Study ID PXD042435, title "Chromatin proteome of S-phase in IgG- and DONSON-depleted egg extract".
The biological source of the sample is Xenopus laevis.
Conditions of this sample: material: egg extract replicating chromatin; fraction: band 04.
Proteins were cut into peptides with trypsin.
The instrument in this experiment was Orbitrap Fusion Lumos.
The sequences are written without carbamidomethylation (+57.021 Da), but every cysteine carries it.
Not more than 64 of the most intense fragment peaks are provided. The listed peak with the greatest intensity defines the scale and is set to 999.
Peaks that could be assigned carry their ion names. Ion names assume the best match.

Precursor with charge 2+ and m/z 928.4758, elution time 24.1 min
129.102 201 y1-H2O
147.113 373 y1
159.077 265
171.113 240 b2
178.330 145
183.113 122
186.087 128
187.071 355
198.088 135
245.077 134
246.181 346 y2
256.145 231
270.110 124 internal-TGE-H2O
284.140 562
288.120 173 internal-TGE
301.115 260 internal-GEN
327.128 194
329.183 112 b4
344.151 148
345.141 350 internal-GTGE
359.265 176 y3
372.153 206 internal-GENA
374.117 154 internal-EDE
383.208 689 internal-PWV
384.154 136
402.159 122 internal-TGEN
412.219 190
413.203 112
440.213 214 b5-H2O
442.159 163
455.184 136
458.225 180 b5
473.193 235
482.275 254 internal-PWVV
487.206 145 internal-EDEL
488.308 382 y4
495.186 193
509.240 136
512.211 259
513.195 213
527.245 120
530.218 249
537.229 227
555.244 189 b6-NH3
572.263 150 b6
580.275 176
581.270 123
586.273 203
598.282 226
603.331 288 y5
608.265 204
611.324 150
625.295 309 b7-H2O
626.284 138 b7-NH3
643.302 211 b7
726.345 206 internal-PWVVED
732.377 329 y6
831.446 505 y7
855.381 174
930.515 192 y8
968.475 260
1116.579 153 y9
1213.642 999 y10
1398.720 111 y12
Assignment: IGTGENAPWVVEDELVK - 99%
Theoretical neutral mass: 1854.9363 Da | Matched intensity: 57% | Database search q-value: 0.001 | Stretches of unproven order: I1-G2, T3-G4